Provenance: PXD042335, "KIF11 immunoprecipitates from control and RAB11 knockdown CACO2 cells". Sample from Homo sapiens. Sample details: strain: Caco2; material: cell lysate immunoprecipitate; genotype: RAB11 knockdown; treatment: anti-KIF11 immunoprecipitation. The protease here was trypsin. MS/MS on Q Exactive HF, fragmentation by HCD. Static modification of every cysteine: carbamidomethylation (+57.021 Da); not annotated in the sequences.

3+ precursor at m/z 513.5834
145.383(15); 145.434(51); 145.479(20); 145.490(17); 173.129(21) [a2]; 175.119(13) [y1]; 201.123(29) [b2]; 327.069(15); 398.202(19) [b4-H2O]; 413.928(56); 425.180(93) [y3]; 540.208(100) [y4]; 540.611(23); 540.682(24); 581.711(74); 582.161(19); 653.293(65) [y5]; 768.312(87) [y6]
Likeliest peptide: TVQSLEIDLDSM(diox)R (confidence 0.85)
Calculated mass: 1537.7294 Da
Error: -0.7 ppm
Cleavages seen: 6 of 12
Precursor neutral mass: 1537.728 Da